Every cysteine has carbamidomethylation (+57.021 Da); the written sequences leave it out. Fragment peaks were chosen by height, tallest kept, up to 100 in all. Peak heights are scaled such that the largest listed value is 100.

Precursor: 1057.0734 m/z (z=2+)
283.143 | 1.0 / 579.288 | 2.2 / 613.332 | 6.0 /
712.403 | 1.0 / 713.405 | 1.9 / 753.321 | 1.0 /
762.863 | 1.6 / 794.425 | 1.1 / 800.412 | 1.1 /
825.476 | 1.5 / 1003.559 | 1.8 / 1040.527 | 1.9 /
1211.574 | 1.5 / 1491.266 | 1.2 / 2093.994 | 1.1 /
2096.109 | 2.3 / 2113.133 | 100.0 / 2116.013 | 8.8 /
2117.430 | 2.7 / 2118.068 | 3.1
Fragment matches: 579.288 is y4+ | 1003.559 is y8+ | 613.332 is b6+ | 712.403 is b7+ +V | 825.476 is b8+ +I | 2113.133 is parent+
Top hit: AENGKLVINGNPITIFQER
Conf.: 90%
Formula: C93H153N27O29; Calculated monoisotopic mass: 2112.1328 Da; Intensity explained: 79%; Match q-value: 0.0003; Stretches of unproven order: A1-L6, N9-N11, P12-I15, F16-R19

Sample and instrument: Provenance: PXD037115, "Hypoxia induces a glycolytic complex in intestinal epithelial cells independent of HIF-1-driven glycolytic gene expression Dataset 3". Derived from Homo sapiens. The sample: strain: Caco-2; material: cells. Digest: trypsin. Which instrument? Q Exactive. The peak lists were processed by MaxQuant, which moves fragments of known charge to their 1+ m/z.